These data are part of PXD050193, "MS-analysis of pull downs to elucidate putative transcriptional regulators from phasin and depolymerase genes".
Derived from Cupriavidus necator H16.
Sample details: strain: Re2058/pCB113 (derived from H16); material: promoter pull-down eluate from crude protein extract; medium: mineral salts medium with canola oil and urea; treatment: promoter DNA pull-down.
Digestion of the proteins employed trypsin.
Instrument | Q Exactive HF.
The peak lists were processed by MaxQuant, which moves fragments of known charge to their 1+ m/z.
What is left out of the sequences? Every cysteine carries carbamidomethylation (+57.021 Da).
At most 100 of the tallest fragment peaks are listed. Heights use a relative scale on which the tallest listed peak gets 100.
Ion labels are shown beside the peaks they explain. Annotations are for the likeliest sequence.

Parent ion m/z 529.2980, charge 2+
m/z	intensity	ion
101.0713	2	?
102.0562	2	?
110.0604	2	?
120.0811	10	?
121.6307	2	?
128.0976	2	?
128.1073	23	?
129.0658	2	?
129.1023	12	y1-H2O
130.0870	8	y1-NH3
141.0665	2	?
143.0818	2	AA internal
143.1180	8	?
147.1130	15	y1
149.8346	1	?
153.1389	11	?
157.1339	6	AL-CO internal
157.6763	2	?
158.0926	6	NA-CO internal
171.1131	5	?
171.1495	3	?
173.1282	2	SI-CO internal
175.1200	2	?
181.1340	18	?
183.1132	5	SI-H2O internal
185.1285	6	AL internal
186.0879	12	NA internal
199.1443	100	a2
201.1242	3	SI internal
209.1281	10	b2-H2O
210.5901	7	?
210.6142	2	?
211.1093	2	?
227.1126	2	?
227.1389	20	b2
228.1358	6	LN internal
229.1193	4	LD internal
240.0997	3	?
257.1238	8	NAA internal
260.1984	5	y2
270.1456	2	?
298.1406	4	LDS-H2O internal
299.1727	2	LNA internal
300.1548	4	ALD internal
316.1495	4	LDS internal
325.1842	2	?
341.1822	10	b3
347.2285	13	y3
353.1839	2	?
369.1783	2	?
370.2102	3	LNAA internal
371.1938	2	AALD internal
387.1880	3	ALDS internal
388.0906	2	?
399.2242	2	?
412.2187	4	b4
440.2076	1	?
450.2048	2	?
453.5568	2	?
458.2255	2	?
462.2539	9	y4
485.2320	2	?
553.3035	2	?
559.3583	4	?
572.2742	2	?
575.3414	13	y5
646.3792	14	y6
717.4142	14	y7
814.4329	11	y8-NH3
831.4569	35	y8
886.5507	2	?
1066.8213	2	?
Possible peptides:
1) [+42.0106]-ALNAALDSIK, 80%